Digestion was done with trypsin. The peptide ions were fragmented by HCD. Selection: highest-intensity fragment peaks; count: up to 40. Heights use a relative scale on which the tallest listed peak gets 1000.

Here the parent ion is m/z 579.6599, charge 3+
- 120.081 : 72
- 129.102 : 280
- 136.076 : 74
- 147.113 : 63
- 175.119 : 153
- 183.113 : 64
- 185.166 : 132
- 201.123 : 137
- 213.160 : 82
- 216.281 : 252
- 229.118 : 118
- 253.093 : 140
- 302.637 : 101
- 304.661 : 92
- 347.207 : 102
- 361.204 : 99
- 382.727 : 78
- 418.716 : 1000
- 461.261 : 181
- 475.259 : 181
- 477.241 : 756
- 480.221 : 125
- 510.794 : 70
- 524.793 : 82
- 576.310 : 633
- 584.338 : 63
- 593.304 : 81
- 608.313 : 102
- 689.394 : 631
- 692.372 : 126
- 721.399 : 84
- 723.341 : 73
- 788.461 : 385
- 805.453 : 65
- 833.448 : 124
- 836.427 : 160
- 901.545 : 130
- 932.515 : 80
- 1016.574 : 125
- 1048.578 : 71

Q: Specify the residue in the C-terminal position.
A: The residue is arginine (R).

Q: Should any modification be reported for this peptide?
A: No, there is none to report.

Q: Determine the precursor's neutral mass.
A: (m/z − 1.00728) × 3 = 1735.958 Da.

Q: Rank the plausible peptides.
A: LDKGAVHDIVLVGGSTR, very strong

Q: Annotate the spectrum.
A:
b(8)^2	418.716
y(5)	477.241
y(6)	576.310
y(7)	689.394
y(8)	788.461
b(9)^2	475.259
b(8)	836.427
y(1)	175.119
internal HD	253.093
a(2)	201.123
internal IV-28	185.166
y(9)	901.545
y(10)	1016.574
b(2)	229.118
b(7)^2	361.204
b(7)	721.399
internal IV	213.160
b(10)^2	524.793
b(10)	1048.578
b(6)	584.338

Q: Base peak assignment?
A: You are looking at b(8)^2 at m/z 418.716, which corresponds to the first 8 residues (LDKGAVHD), charge 2+.

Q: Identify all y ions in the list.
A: y1, y5, y6, y7, y8, y9 and y10.

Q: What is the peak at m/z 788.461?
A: Ion y(8) is the peak at m/z 788.461: the last 8 residues (VLVGGSTR), charge 1+.

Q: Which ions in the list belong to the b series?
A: b2, b6, b7, b8, b9 and b10.